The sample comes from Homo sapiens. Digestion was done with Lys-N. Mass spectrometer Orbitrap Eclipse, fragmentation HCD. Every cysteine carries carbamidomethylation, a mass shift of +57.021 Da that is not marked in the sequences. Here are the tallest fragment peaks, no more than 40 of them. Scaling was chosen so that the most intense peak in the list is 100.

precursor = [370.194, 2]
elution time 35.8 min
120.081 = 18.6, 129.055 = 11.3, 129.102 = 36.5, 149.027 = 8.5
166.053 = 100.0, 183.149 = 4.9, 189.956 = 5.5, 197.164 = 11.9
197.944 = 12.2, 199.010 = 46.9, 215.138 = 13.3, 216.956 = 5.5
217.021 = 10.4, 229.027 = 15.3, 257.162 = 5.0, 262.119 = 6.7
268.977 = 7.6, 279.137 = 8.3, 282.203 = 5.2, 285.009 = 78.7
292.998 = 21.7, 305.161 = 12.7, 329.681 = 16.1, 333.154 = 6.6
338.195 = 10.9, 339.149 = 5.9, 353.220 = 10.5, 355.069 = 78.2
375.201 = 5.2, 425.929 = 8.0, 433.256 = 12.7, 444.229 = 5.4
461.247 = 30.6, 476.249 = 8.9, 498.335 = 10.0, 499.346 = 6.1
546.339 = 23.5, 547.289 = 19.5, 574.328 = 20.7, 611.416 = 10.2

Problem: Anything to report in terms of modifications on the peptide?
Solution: Yes. On the peptide: oxidation on M7.

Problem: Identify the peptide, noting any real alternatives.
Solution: KAGGFLM(ox)
Est. probability: 98%
Competing matches: none in contention

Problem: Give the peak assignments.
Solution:
- y1+, 166.053
- y2+, 279.137
- b3+, 257.162
- b5+, 461.247
- b6+, 574.328
- y2-CH4SO+, 215.138
- y5-CH4SO+, 476.249
- y6-CH4SO+, 547.289
- b5-NH3+, 444.229
- a5+, 433.256
- a6+, 546.339
- precursor-CH4SO++, 338.195
- int(GGF), 262.119
- int(AGGF), 333.154
- int(GGFL), 375.201
- F immonium, 120.081

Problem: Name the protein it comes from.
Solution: Phosphoglycerate kinase 1 (PGK1, P00558), residues 184 to 190.

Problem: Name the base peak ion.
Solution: For m/z 166.053, the assignment is y1+: the last residue (M), charge 1+.

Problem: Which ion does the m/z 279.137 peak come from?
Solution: m/z 279.137 is labelled y2+, which refers to the last 2 residues (LM), charge 1+.